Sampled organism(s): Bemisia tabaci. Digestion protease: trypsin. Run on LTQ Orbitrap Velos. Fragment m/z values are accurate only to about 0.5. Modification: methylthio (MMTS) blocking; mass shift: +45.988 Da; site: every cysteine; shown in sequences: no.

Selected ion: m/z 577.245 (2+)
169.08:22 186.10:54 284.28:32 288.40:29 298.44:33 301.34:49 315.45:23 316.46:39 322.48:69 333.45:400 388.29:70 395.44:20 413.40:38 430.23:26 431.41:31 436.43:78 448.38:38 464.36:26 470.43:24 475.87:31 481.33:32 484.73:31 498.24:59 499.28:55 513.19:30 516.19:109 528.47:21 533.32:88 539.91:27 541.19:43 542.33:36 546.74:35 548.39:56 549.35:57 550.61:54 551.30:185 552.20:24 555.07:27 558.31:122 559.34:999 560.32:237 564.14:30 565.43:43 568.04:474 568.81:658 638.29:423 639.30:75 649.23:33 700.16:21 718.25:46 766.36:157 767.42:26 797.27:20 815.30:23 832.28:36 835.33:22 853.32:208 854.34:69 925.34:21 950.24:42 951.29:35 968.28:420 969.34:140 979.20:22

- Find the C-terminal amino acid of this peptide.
  Arginine, written R.

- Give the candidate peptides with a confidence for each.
  GQDSQSDNFR - 0.99

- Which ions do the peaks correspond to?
  - y3, 436.43
- y4, 551.30
- y5, 638.29
- y6, 766.36
- y7, 853.32
- y8, 968.28
- b2, 186.10
- b4, 388.29
- b5, 516.19
- b7, 718.25
- b8, 832.28
- y4-18, 533.32
- y7-18, 835.33
- b2-17, 169.08
- b5-18, 498.24
- b8-17, 815.30
- p-18(2+), 568.04
- y4 iso1, 552.20
- y5 iso1, 639.30
- y6 iso1, 767.42
- y7 iso1, 854.34
- y8 iso1, 969.34

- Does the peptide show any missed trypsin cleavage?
  No site was missed.

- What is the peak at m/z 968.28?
  The m/z 968.28 peak is y8, meaning the last 8 residues (DSQSDNFR), charge 1+.